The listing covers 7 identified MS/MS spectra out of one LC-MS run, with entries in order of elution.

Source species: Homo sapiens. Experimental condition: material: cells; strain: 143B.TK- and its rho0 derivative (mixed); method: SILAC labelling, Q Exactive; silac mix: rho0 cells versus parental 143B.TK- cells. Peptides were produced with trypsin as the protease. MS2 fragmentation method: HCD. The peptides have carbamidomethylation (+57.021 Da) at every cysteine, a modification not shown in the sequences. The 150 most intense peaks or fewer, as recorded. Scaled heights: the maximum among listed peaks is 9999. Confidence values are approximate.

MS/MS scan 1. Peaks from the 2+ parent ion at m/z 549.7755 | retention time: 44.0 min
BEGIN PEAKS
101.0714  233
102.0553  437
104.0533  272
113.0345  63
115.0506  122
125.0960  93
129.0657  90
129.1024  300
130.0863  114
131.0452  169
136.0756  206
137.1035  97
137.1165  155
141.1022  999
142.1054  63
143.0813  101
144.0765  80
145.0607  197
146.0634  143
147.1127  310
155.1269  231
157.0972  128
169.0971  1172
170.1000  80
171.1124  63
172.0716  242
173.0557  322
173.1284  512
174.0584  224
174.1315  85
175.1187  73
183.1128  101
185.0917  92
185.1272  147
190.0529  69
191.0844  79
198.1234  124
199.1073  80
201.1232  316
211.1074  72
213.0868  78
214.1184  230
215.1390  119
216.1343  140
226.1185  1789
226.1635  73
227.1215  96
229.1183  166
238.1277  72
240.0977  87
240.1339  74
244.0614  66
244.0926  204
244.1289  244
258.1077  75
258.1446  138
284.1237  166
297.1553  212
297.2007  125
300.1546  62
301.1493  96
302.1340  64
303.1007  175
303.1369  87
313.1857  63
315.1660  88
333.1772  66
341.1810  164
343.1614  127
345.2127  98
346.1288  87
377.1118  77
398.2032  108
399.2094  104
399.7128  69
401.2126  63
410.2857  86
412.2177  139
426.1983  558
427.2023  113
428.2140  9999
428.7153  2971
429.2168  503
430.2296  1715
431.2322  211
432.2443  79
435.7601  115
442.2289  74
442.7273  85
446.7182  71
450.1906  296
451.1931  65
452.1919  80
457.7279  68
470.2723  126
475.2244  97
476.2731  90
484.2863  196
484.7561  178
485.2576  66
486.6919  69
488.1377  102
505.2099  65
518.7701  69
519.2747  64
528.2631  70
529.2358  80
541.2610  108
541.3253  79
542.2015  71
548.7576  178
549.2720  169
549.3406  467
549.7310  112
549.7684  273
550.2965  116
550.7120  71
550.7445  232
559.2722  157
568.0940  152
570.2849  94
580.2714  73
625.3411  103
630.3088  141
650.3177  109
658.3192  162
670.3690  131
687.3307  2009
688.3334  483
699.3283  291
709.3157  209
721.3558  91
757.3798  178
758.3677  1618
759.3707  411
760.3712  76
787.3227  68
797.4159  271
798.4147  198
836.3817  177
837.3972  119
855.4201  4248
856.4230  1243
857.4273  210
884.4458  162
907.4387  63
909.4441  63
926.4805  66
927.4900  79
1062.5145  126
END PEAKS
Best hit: (+43.01)-SIPAGAEPGEK (secure)
Ions assigned:
101.0714  internal AG-CO
102.0553  imm(E)
129.0657  internal AG
129.1024  y1-H2O
130.0863  y1-NH3
131.0452  b1
141.1022  internal PA-CO
142.1054  internal PA-CO iso1
147.1127  y1
169.0971  internal PA
170.1000  internal PA iso1
216.1343  a2
226.1185  b2-H2O
227.1215  b2-H2O iso1
240.0977  internal GAE-H2O
244.1289  b2
258.1077  internal GAE
258.1446  y2-H2O
284.1237  internal EPG
297.1553  internal PAGA
313.1857  a3
315.1660  y3-H2O
333.1772  y3
341.1810  b3
412.2177  b4
426.1983  internal PAGAE
427.2023  internal PAGAE iso1
428.2140  y9²⁺
428.7153  y9²⁺ iso1
429.2168  y9²⁺ iso2
430.2296  y4
431.2322  y4 iso1
484.7561  y10²⁺
485.2576  y10²⁺ iso1
541.2610  precursor-NH3²⁺
559.2722  y5
630.3088  y6
687.3307  y7
688.3334  y7 iso1
758.3677  y8
759.3707  y8 iso1
760.3712  y8 iso2
855.4201  y9
856.4230  y9 iso1
857.4273  y9 iso2

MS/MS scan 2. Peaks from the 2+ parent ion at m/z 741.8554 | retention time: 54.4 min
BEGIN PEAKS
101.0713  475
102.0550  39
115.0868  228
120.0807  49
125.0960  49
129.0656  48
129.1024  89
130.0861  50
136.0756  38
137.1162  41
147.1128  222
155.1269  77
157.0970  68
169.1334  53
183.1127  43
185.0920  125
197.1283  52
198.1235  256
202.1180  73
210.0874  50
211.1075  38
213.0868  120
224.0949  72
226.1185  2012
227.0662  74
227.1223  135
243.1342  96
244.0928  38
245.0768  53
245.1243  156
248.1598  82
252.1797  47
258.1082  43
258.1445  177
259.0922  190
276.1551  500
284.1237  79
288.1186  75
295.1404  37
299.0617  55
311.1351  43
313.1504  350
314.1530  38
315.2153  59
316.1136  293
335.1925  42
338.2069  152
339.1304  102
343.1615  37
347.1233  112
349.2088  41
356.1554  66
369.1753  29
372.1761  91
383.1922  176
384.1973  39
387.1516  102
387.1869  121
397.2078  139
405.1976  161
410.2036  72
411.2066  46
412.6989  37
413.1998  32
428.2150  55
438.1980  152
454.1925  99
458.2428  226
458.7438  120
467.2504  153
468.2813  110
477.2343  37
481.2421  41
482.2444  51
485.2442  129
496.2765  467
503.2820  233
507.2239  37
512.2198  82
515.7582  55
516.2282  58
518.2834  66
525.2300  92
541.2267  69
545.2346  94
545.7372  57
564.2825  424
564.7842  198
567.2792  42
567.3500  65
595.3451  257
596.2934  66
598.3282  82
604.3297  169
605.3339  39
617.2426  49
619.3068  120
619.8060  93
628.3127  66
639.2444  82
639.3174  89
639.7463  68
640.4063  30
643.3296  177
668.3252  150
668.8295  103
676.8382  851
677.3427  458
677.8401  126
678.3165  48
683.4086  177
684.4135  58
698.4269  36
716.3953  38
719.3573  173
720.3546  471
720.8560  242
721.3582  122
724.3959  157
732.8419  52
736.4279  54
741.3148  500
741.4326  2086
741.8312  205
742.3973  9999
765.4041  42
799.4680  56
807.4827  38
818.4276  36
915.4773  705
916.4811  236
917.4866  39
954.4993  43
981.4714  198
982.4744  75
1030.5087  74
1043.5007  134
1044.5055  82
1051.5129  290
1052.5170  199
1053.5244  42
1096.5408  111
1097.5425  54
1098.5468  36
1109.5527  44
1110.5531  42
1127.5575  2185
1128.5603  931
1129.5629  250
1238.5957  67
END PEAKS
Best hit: (+43.01)-SPQPDPVDTPASTK (secure)
Ions assigned:
101.0713  imm(Q)
129.1024  y1-H2O
130.0861  y1-NH3
147.1128  y1
210.0874  b2-H2O
248.1598  y2
335.1925  y3
339.1304  b3-NH3
356.1554  b3
413.1998  internal PVDT
438.1980  internal PQPD
458.2428  y9²⁺
458.7438  y9²⁺ iso1
503.2820  y5
515.7582  y10²⁺
564.2825  y11²⁺
564.7842  y11²⁺ iso1
604.3297  y6
605.3339  y6 iso1
619.3068  y12-H2O²⁺
619.8060  y12-H2O²⁺ iso1
628.3127  y12²⁺
668.3252  y13-NH3²⁺
668.8295  y13-NH3²⁺ iso1
676.8382  y13²⁺
677.3427  y13²⁺ iso1
677.8401  y13²⁺ iso2
719.3573  y7
818.4276  y8
915.4773  y9
916.4811  y9 iso1
917.4866  y9 iso2
1030.5087  y10
1109.5527  y11-H2O
1110.5531  y11-H2O iso1
1127.5575  y11
1128.5603  y11 iso1
1129.5629  y11 iso2
1238.5957  y12-NH3

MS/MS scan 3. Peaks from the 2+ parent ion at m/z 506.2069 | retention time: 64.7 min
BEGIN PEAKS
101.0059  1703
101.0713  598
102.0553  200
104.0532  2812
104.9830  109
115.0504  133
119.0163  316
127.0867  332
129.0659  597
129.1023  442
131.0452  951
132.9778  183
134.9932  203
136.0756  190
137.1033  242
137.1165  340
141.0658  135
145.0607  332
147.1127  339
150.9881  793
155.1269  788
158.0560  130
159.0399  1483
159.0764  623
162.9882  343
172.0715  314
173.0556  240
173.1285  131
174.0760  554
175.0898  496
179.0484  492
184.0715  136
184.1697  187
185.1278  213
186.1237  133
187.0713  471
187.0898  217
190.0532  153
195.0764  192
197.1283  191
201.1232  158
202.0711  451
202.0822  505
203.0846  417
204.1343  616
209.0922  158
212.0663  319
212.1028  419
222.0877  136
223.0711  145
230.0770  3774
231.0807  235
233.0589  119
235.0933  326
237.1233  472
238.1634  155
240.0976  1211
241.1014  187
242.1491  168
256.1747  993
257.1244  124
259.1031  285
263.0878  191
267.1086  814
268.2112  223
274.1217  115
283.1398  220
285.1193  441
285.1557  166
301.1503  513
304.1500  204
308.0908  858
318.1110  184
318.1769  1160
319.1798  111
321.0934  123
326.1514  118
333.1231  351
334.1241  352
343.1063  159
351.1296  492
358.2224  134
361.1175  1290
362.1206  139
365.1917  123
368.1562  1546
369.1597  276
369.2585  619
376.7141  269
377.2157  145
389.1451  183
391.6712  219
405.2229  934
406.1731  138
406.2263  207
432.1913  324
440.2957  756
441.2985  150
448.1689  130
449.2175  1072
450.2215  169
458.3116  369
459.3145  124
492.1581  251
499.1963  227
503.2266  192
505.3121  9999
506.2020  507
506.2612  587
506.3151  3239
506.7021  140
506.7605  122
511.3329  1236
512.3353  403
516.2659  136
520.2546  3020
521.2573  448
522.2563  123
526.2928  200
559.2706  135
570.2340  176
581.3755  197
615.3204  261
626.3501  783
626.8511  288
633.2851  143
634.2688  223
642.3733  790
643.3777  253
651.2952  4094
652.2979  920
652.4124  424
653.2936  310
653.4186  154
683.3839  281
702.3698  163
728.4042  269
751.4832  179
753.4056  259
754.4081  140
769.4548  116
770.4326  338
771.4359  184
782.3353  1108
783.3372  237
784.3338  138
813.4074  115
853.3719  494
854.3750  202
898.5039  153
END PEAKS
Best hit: (+43.01)-DAMMAMNGK (secure)
Ions assigned:
104.0532  imm(M)
129.1023  y1-H2O
131.0452  a1
147.1127  y1
159.0399  b1
172.0715  internal NG
175.0898  internal AM-CO
186.1237  y2-H2O
202.0822  a2
203.0846  internal AM
204.1343  y2
212.0663  b2-H2O
230.0770  b2
231.0807  b2 iso1
235.0933  internal MM-CO
263.0878  internal MM
301.1503  y3-NH3
318.1769  y3
319.1798  y3 iso1
326.1514  y6²⁺
333.1231  a3
334.1241  internal AMM
343.1063  b3-H2O
361.1175  b3
362.1206  b3 iso1
391.6712  y7²⁺
432.1913  y4-NH3
448.1689  internal MAMN
449.2175  y4
450.2215  y4 iso1
492.1581  b4
503.2266  y5-NH3
520.2546  y5
521.2573  y5 iso1
522.2563  y5 iso2
634.2688  y6-NH3
651.2952  y6
652.2979  y6 iso1
782.3353  y7
783.3372  y7 iso1
784.3338  y7 iso2
853.3719  y8
854.3750  y8 iso1

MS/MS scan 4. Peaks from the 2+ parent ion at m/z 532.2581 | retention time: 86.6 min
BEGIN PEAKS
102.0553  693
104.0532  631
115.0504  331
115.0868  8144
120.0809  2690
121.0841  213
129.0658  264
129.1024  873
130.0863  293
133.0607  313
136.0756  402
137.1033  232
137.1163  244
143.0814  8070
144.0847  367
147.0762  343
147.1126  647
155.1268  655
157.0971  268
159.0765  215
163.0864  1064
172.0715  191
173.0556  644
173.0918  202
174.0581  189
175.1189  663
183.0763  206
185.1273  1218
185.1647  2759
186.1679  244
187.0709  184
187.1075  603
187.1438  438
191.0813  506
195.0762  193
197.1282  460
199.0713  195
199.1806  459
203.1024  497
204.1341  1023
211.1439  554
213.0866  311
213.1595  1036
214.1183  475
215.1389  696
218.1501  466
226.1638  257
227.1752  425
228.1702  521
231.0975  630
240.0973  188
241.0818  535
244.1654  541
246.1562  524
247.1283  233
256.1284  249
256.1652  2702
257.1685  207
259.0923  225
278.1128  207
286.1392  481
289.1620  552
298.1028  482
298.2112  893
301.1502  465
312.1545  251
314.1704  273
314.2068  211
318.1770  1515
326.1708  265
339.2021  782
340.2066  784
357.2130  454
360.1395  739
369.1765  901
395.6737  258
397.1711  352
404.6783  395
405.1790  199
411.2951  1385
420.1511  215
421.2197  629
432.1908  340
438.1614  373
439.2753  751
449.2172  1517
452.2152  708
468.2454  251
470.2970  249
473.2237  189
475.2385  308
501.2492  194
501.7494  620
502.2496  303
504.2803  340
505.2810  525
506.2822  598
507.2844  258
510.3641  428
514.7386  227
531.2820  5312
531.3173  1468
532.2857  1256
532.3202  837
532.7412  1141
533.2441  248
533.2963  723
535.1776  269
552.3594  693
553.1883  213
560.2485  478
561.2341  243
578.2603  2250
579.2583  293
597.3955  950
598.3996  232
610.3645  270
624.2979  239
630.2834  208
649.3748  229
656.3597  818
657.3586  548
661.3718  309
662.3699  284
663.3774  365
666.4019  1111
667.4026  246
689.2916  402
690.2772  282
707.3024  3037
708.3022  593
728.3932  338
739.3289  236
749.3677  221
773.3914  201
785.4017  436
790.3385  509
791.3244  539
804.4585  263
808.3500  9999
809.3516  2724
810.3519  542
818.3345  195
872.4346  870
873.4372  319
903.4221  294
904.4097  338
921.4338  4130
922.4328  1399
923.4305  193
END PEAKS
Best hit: (+43.01)-VITEEMNGK (secure)
Ions assigned:
102.0553  imm(E)
104.0532  imm(M)
115.0868  a1
129.1024  y1-H2O
130.0863  y1-NH3
143.0814  b1
144.0847  b1 iso1
147.1126  y1
172.0715  internal NG
187.1075  y2-NH3
187.1438  internal IT-CO
197.1282  internal IT-H2O
203.1024  internal TE-CO
204.1341  y2
213.0866  internal TE-H2O
215.1389  internal IT
228.1702  a2
231.0975  internal TE
241.0818  internal EE-H2O
256.1652  b2
257.1685  b2 iso1
259.0923  internal EE
301.1502  y3-NH3
318.1770  y3
339.2021  b3-H2O
357.2130  b3
360.1395  internal TEE
395.6737  y7-H2O²⁺
404.6783  y7²⁺
405.1790  y7²⁺ iso1
432.1908  y4-NH3
449.2172  y4
452.2152  y8-H2O²⁺
468.2454  b4-H2O
473.2237  internal ITEE
560.2485  y5-H2O
561.2341  y5-NH3
578.2603  y5
579.2583  y5 iso1
689.2916  y6-H2O
690.2772  y6-NH3
707.3024  y6
708.3022  y6 iso1
790.3385  y7-H2O
791.3244  y7-NH3
808.3500  y7
809.3516  y7 iso1
810.3519  y7 iso2
903.4221  y8-H2O
904.4097  y8-NH3
921.4338  y8
922.4328  y8 iso1
923.4305  y8 iso2

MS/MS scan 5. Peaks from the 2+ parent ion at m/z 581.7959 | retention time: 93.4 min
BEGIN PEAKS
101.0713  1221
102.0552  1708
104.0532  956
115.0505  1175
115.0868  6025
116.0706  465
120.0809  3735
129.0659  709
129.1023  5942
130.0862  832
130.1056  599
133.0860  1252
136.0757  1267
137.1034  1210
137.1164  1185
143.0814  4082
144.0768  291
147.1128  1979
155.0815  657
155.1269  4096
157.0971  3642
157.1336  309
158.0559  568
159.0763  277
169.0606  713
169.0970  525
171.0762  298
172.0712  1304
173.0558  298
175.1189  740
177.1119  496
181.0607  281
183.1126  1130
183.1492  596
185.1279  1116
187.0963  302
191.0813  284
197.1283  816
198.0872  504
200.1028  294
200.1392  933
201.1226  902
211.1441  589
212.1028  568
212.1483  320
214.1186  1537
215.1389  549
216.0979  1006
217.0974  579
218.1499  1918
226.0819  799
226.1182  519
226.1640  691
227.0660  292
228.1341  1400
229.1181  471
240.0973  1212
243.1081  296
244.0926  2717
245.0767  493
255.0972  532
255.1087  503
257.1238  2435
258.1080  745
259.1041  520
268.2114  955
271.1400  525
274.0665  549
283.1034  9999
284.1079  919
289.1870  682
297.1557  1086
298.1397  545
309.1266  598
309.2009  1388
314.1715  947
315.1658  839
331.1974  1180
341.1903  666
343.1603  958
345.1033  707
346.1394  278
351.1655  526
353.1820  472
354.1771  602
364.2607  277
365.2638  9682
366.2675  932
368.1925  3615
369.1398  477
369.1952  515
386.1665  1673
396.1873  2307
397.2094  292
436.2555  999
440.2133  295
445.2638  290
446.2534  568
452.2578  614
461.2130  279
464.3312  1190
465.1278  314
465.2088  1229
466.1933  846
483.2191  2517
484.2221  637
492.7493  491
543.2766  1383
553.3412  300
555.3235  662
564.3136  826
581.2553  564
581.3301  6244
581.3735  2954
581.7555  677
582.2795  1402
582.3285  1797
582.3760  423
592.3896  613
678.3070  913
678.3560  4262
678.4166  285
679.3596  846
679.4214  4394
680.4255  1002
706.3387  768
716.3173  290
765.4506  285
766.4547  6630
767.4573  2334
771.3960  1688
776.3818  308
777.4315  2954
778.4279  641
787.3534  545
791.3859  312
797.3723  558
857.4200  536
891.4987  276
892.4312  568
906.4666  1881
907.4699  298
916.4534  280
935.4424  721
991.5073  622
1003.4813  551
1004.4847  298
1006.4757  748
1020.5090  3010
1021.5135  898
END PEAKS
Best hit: (+43.01)-VNEVNQFAAK (secure)
Ions assigned:
101.0713  imm(Q)
102.0552  imm(E)
115.0868  a1
120.0809  imm(F)
129.1023  y1-H2O
130.0862  y1-NH3
130.1056  y1-H2O iso1
143.0814  b1
147.1128  y1
200.1392  y2-H2O
201.1226  y2-NH3
218.1499  y2
240.0973  b2-NH3
257.1238  b2
289.1870  y3
343.1603  internal NEV
369.1398  b3-NH3
386.1665  b3
436.2555  y4
461.2130  internal NQFA
564.3136  y5
678.3560  y6
679.3596  y6 iso1
777.4315  y7
778.4279  y7 iso1
906.4666  y8
907.4699  y8 iso1
1003.4813  y9-NH3
1004.4847  y9-NH3 iso1
1020.5090  y9
1021.5135  y9 iso1

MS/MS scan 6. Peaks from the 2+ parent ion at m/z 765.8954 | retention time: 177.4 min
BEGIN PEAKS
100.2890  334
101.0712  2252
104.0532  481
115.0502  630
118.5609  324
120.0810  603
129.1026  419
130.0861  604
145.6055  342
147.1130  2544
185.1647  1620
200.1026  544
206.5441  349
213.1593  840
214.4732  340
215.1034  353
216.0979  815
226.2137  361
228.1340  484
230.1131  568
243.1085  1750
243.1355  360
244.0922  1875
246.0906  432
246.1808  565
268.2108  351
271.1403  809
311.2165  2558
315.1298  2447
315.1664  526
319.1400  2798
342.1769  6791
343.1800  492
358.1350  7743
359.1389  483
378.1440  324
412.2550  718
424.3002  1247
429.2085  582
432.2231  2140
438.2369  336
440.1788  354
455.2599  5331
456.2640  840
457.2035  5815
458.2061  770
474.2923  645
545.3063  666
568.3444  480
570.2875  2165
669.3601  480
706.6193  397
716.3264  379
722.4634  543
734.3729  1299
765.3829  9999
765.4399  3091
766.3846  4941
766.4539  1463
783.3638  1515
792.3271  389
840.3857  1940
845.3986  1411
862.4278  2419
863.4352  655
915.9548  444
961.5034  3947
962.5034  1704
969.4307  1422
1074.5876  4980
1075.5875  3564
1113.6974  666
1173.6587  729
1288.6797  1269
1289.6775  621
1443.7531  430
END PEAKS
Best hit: (+43.01)-AQDVLVQEMEVVK (secure)
Ions assigned:
101.0712  imm(Q)
104.0532  imm(M)
115.0502  b1
129.1026  y1-H2O
130.0861  y1-NH3
147.1130  y1
185.1647  internal VL-CO
213.1593  internal VL
215.1034  internal DV
216.0979  internal QD-CO
228.1340  internal VQ
243.1085  b2
244.0922  internal QD
246.1808  y2
358.1350  b3
359.1389  b3 iso1
429.2085  a4
440.1788  b4-NH3
457.2035  b4
458.2061  b4 iso1
474.2923  y4
570.2875  b5
669.3601  b6
734.3729  y6
845.3986  y7-NH3
862.4278  y7
863.4352  y7 iso1
961.5034  y8
962.5034  y8 iso1
1074.5876  y9
1075.5875  y9 iso1
1173.6587  y10
1288.6797  y11
1289.6775  y11 iso1

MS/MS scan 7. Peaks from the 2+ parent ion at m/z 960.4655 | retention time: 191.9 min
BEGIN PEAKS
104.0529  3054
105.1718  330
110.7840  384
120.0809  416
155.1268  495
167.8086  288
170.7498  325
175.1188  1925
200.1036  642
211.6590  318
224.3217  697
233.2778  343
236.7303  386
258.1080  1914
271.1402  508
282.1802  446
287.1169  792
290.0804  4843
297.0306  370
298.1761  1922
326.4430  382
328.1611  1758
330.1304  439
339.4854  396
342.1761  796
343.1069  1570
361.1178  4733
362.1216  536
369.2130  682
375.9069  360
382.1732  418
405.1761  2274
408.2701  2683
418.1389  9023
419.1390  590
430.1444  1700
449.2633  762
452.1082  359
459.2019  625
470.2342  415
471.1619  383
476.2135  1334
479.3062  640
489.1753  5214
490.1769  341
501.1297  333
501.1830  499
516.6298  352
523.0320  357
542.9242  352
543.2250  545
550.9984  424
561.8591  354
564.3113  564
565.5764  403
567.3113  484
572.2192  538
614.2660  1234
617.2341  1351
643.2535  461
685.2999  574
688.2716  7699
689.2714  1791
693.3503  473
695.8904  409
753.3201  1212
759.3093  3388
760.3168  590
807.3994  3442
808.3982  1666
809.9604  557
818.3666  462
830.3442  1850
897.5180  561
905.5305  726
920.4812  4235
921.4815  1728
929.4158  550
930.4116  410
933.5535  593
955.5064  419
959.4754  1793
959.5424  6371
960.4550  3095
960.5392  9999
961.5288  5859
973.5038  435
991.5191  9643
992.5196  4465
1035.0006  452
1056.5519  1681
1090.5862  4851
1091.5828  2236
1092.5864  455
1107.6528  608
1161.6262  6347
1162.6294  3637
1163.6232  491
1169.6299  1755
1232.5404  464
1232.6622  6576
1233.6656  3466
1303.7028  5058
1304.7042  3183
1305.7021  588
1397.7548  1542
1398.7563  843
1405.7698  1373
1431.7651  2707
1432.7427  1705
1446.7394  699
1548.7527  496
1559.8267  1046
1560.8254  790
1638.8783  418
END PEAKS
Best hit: (+43.01)-DMAGAQAAAVALNEEFLR (secure)
Ions assigned:
104.0529  imm(M)
120.0809  imm(F)
175.1188  y1
200.1036  internal AQ
271.1402  internal AQA
290.0804  b2
328.1611  internal AGAQ
342.1761  internal AQAA
343.1069  b3-H2O
361.1178  b3
362.1216  b3 iso1
418.1389  b4
419.1390  b4 iso1
471.1619  b5-H2O
489.1753  b5
490.1769  b5 iso1
564.3113  y4
617.2341  b6
688.2716  b7
689.2714  b7 iso1
693.3503  y5
759.3093  b8
760.3168  b8 iso1
807.3994  y6
808.3982  y6 iso1
830.3442  b9
920.4812  y7
921.4815  y7 iso1
929.4158  b10
930.4116  b10 iso1
973.5038  y8-H2O
991.5191  y8
992.5196  y8 iso1
1090.5862  y9
1091.5828  y9 iso1
1092.5864  y9 iso2
1161.6262  y10
1162.6294  y10 iso1
1163.6232  y10 iso2
1232.6622  y11
1233.6656  y11 iso1
1303.7028  y12
1304.7042  y12 iso1
1305.7021  y12 iso2
1431.7651  y13
1559.8267  y15
1560.8254  y15 iso1